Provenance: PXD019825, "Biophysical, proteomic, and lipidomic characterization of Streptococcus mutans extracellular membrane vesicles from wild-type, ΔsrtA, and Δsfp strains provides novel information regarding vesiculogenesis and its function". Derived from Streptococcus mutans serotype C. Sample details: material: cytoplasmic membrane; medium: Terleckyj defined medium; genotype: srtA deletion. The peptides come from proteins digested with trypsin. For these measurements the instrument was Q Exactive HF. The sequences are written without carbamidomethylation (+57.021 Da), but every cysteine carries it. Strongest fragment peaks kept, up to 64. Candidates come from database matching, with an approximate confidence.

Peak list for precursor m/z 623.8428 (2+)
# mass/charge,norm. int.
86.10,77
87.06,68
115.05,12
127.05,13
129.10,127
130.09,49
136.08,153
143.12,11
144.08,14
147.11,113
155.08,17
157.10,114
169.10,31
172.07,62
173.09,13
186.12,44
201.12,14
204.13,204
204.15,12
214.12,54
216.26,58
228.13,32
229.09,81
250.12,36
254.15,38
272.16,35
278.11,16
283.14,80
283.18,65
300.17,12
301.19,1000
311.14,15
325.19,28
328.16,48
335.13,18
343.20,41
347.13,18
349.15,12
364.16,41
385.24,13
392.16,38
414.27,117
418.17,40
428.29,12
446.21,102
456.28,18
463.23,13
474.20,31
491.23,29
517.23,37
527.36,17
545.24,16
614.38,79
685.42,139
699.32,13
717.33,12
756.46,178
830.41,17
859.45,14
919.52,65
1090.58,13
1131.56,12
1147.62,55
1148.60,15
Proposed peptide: VGGNYAASLLPGK, very high, 99%
Modified residues: none
Formula: C56H91N15O17
Error: -0.6 ppm
Bond coverage: 11 of 12
Precursor neutral mass: 1245.671 Da
Residues whose order the peaks leave open: V1-G2
Fragment annotation:
y3	301.19
y2	204.13
y8	756.46
imm(Y)	136.08
y7	685.42
a2	129.10
y4	414.27
b2	157.10
y1	147.11
internal-GGN	229.09
y6	614.38
imm(L/I)	86.10
imm(N)	87.06
y9	919.52
y3-18	283.18
internal-GN	172.07
b3	214.12
y1-17	130.09
b4	328.16
a3	186.12
internal-AASL	343.20
internal-GGNY	392.16
internal-ASL-18	254.15
internal-NY-28	250.12
internal-ASL	272.16
b5-17	474.20
b5	491.23
internal-GNY	335.13
internal-PG	155.08
y5	527.36
b6-17	545.24
internal-NY	278.11
b4-17	311.14
internal-GN-28	144.08
internal-SL	201.12
y11	1090.58
a5	463.23
internal-ASLL	385.24
internal-GG	115.05
internal-NYA	349.15
a4	300.17